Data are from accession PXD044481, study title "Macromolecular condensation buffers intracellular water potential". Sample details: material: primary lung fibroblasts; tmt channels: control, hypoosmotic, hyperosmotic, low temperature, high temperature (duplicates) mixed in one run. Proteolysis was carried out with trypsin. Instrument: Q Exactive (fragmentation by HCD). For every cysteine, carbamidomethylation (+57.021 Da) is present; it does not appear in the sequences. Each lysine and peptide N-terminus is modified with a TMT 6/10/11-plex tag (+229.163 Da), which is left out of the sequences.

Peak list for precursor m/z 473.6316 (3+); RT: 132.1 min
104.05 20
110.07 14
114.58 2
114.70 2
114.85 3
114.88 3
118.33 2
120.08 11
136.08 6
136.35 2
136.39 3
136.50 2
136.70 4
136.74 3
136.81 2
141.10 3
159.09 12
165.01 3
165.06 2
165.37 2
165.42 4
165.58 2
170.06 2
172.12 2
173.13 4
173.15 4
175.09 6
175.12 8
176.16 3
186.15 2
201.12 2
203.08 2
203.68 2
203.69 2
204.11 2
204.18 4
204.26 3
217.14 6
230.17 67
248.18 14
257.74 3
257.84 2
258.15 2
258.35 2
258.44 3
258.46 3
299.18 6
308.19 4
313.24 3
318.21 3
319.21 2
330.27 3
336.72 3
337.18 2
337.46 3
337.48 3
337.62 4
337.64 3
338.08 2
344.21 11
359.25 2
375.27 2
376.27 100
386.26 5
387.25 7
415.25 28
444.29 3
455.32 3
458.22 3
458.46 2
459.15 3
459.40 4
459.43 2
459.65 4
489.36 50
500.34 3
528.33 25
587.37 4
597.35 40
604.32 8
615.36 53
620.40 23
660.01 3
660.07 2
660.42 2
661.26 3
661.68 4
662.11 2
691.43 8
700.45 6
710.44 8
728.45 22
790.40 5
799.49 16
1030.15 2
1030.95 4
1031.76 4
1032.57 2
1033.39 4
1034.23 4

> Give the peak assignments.
ion	m/z
y1	376.27
y2	489.36
y3	620.40
y4	691.43
b1	344.21
b2	415.25
b3	528.33
b4	615.36
b5	728.45
b6	799.49
y1-NH3	359.25
b4-H2O	597.35
b5-H2O	710.44
a2	387.25
a3	500.34
a4	587.37
a5	700.45
LS-CO internal	173.13
AM-CO internal	175.09
LS internal	201.12
AM internal	203.08
imm. M	104.05
cleaved tag	230.17

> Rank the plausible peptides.
NALSLAMLK
How sure: 99%